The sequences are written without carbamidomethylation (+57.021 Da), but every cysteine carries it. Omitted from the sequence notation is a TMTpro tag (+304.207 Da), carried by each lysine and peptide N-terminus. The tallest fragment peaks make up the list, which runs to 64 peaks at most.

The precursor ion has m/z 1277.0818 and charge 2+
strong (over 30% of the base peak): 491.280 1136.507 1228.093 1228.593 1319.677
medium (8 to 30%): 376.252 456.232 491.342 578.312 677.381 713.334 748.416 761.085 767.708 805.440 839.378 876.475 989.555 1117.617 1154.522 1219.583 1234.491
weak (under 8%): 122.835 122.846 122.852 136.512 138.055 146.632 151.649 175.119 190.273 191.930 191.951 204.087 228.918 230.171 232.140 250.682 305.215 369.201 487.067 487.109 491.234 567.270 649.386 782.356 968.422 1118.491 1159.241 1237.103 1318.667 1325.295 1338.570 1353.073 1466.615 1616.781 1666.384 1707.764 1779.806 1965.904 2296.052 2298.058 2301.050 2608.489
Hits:
- ADSVAGAIQSDPAEGS(ph)QESHGR: near certain
Modifications: phosphorylation on S16
Molecular formula: C94[13C]7H163N30[15N]2O43P
Calculated mass: 2552.1465 Da
Explained intensity: 69%
Cleavages seen: 15 of 21
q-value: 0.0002
From protein: Receptor-type tyrosine-protein phosphatase N2 (Ptprn2, P80560)
Protein positions: 324-345
Species: Mus musculus
Residues the ladder does not order: S10-D11, P12-S16, Q17-E18
Identified fragments:
* 175.119 = y1
* 232.140 = y2
* 305.215 = cleaved tag
* 369.201 = y3
* 376.252 = b1
* 456.232 = y4
* 491.280 = b2
* 578.312 = b3
* 649.386 = a4
* 677.381 = b4
* 713.334 = y6
* 748.416 = b5
* 782.356 = y7-H3PO4
* 805.440 = b6
* 839.378 = y8-H3PO4
* 876.475 = b7
* 968.422 = y9-H3PO4
* 989.555 = b8
* 1117.617 = b9
* 1136.507 = y11-H3PO4
* 1228.093 = prec-H3PO4²⁺
* 1228.593 = prec-H3PO4²⁺ isotope
* 1234.491 = y11
* 1319.677 = b11
* 1338.570 = y13-H3PO4
* 1466.615 = y14-H3PO4
* 1707.764 = y17-H3PO4

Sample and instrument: Species: Mus musculus. Experimental condition: material: whole brain; time: postnatal day 21; extract: phosphopeptide immunoaffinity enrichment. Protein cleavage by trypsin. These are HCD spectra acquired on Orbitrap Fusion.